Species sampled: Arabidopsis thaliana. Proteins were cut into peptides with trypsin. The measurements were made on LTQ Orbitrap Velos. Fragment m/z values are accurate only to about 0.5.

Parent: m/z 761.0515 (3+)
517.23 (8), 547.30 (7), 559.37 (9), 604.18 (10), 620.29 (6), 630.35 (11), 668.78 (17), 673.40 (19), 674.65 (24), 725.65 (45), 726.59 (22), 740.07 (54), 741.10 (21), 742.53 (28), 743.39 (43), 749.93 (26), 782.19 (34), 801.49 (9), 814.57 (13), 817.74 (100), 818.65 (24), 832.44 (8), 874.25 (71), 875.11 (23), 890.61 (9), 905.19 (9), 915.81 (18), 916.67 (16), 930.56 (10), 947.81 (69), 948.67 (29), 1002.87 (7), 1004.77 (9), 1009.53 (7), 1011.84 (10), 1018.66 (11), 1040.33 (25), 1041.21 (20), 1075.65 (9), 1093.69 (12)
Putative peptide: SN(+0.98)GQM(+15.99)LAINEIYEKNPTTIK
Assignment confidence: weak
Other contenders: SNGQM(+15.99)LAIN(+0.98)EIYEKNPTTIK - very weak; SNGQ(+0.98)M(+15.99)LAINEIYEKNPTTIK - very weak
Neutral mass: 2280.133 Da
Peak labels, taking the likeliest candidate: 517.23 is b5-H2O+ | 547.30 is y9++ | 559.37 is y5+ | 604.18 is y10++ | 620.29 is a6+ | 630.35 is b6-H2O+ | 673.40 is y6+ | 725.65 is y12++ | 782.19 is y13++ | 801.49 is y7+ | 817.74 is y14++ | 832.44 is b8+ | 874.25 is y15++ | 930.56 is y8+ | 947.81 is y16++ | 1011.84 is y17++ or b18++ | 1040.33 is y18++ | 1075.65 is b10+ or y9-H2O+ | 1093.69 is y9+